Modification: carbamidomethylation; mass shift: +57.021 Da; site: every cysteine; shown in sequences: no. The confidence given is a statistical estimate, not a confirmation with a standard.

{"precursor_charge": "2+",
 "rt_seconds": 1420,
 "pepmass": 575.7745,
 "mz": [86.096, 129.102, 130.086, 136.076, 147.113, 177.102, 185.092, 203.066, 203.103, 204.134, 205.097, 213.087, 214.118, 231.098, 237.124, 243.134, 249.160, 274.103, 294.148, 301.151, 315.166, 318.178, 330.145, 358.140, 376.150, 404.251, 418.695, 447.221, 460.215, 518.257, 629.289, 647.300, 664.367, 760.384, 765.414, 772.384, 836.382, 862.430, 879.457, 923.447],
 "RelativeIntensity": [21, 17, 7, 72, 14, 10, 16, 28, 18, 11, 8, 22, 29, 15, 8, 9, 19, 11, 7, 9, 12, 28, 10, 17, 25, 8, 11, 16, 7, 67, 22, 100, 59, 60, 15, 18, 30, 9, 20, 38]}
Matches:
1) VNTPGSVSDM(ox)K: highly likely, 90%
Modifications: oxidation on M10
Elemental formula: C46H79N13O19S
Mass error: +0.7 ppm
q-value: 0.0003
Order not fixed by the main ion series: V1-N2, P4-D9
Explained peaks: 129.102 (y1-18), 130.086 (y1-17), 147.113 (y1), 214.118 (b2), 294.148 (y2), 315.166 (b3), 418.695 (y8^2), 460.215 (y9-18^2), 772.384 (y8-64), 836.382 (y8)

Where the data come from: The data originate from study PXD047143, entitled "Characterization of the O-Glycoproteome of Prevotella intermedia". The material is from Prevotella intermedia ATCC 25611 = DSM 20706. Experimental condition: strain: ATCC 25611. Proteolytic enzyme: trypsin. The mass spectrometer was Orbitrap Fusion Lumos.